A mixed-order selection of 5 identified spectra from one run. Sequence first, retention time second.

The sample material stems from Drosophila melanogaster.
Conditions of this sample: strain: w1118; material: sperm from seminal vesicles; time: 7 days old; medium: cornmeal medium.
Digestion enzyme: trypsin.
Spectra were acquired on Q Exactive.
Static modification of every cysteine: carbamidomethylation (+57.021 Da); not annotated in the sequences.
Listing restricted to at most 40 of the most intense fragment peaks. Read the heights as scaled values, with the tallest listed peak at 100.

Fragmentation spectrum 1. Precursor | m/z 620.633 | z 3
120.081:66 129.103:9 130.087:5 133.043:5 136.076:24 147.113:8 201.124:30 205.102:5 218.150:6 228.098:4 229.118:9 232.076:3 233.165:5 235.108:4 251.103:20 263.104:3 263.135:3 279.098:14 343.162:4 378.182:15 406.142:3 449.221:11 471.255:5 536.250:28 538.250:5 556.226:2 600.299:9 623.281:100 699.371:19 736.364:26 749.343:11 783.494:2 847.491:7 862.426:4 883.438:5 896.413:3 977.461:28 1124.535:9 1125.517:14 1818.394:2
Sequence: DLNKEVYDFLSSACAK - high
Identified fragments: imm(F) at 120.08; y(1)-H2O at 129.10; y(1)-NH3 at 130.09; imm(C(cam)) at 133.04; imm(Y) at 136.08; y(1) at 147.11; a(2) at 201.12; y(2) at 218.15; b(2) at 229.12; AC internal at 232.08; DF-CO internal at 235.11; YD-CO internal at 251.10; DF internal at 263.10; YD internal at 279.10; b(3) at 343.16; y(3) at 378.18; SSAC internal at 406.14; y(4) at 449.22; b(4) at 471.26; y(5) at 536.25; b(5) at 600.30; y(6) at 623.28; b(6) at 699.37; y(7) at 736.36; b(7) at 862.43; y(8) at 883.44; b(8) at 977.46; b(9) at 1124.54
Eluted at 83.9 min

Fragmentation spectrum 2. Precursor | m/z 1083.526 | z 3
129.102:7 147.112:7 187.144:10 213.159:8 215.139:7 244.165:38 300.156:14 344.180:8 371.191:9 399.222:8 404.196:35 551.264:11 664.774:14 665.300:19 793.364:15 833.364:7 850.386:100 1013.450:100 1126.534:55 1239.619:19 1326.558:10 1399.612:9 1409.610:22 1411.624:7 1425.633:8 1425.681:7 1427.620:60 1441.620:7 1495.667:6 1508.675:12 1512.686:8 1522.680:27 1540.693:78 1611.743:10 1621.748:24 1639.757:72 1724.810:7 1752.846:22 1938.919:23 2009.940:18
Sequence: TIEVQCTDHEDVLVLADALLYGQNFCPK - high
Identified fragments: y(1)-H2O at 129.10; y(1) at 147.11; a(2) at 187.14; VL internal at 213.16; b(2) at 215.14; y(2) at 244.17; LAD internal at 300.16; b(3) at 344.18; LADA internal at 371.19; VLAD internal at 399.22; y(3) at 404.20; y(4) at 551.26; b(11)++ at 664.77; y(6) at 793.36; y(7)-NH3 at 833.36; y(7) at 850.39; y(8) at 1013.45; y(9) at 1126.53; y(10) at 1239.62; a(12) at 1399.61; b(12)-H2O at 1409.61; y(12) at 1425.68; b(12) at 1427.62; b(13)-H2O at 1522.68; b(13) at 1540.69; b(14)-H2O at 1621.75; b(14) at 1639.76; b(15) at 1752.85; b(17) at 1938.92; b(18) at 2009.94
Eluted at 96.2 min

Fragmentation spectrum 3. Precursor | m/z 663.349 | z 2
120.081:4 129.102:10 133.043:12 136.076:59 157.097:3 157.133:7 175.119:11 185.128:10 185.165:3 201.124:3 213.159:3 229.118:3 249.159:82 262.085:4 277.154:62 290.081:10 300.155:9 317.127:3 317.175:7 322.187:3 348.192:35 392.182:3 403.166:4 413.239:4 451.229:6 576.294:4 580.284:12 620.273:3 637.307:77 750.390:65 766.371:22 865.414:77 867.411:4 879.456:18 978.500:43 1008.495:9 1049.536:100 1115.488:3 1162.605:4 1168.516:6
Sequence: YLALDLGGSNFR - high
Identified fragments: imm(F) at 120.08; imm(Y) at 136.08; LA-CO internal at 157.13; y(1) at 175.12; LA internal at 185.13; LD-CO internal at 201.12; LD internal at 229.12; a(2) at 249.16; b(2) at 277.15; ALD internal at 300.16; y(2) at 322.19; b(3) at 348.19; LALD internal at 413.24; y(5) at 580.28; y(6)-NH3 at 620.27; y(6) at 637.31; y(7) at 750.39; y(8) at 865.41; y(9) at 978.50; y(10) at 1049.54
Further peaks fit a co-eluting peptide: GVCELESVFER [z=2] - b(2) at 157.10; b(3) at 317.13; y(3) at 451.23; y(6) at 766.37; y(7) at 879.46; y(8) at 1008.50
Eluted at 71.8 min

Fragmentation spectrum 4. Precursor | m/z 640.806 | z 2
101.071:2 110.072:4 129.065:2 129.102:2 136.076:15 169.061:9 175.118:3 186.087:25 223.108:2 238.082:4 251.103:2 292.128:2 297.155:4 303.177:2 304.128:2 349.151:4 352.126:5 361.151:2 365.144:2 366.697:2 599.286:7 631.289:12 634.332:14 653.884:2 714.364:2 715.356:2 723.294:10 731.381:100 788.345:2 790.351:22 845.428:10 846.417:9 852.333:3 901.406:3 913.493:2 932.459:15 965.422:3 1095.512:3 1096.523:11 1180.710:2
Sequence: GQYSNPPAYGAR - high
Identified fragments: imm(Q) at 101.07; GA internal at 129.07; imm(Y) at 136.08; b(2)-NH3 at 169.06; y(1) at 175.12; b(2) at 186.09; YS-CO internal at 223.11; YS internal at 251.10; QY internal at 292.13; y(3) at 303.18; b(3) at 349.15; YSN internal at 365.14; y(6) at 634.33; y(7)-NH3 at 714.36; y(7) at 731.38; y(8) at 845.43; y(9) at 932.46; y(10) at 1095.51
Eluted at 37.4 min

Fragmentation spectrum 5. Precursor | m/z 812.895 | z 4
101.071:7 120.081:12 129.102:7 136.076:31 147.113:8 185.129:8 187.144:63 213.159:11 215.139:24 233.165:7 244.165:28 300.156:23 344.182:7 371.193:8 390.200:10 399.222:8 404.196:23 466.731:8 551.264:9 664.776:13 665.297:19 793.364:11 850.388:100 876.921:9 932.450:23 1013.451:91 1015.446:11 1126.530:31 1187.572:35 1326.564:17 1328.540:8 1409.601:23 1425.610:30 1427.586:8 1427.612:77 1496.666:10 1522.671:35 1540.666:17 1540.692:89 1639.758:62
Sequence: TIEVQCTDHEDVLVLADALLYGQNFCPK - high
Identified fragments: imm(Q) at 101.07; imm(F) at 120.08; y(1)-H2O at 129.10; imm(Y) at 136.08; y(1) at 147.11; LA internal at 185.13; a(2) at 187.14; VL internal at 213.16; b(2) at 215.14; y(2) at 244.17; LAD internal at 300.16; b(3) at 344.18; LADA internal at 371.19; VLAD internal at 399.22; y(3) at 404.20; y(4) at 551.26; b(11)++ at 664.78; y(5) at 665.30; y(6) at 793.36; y(7) at 850.39; b(15)++ at 876.92; y(8) at 1013.45; y(9) at 1126.53; b(11) at 1328.54; b(12)-H2O at 1409.60; b(12) at 1427.61; b(13)-H2O at 1522.67; b(13) at 1540.69; b(14) at 1639.76
Eluted at 95.9 min